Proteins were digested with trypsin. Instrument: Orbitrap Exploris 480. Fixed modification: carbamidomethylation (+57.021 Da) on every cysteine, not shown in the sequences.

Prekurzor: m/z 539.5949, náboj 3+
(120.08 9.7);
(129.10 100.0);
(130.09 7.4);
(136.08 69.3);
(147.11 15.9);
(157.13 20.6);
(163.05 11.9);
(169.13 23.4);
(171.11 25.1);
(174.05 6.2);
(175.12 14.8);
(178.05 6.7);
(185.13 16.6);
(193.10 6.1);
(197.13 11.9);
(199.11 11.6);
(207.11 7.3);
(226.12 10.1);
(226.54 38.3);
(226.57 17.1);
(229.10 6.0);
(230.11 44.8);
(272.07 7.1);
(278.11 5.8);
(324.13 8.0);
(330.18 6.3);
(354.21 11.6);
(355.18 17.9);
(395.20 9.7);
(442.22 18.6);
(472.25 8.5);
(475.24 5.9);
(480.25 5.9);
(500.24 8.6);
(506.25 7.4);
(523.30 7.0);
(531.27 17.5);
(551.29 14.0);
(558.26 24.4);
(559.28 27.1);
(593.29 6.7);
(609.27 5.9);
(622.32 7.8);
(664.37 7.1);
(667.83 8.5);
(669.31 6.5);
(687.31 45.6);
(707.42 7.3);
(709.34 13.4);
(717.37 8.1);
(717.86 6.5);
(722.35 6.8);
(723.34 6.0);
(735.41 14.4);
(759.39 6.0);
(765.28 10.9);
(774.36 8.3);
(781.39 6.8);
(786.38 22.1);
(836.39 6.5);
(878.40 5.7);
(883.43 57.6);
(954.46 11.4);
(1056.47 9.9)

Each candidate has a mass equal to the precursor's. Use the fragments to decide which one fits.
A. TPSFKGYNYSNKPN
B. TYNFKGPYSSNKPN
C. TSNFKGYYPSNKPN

Answer: A
Totals of matched b and y ions: 9 for A, 3 for B and 3 for C.

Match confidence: 99%
Ion assignments: 120.08: immonium F; 136.08: immonium Y; 171.11: a2; 199.11: b2; 230.11: y2; 330.18: int(SNK); 472.25: y4; 500.24: y8²⁺; 559.28: y5; 722.35: y6; 781.39: b7; 836.39: y7; 878.40: b8-NH3; 1056.47: y9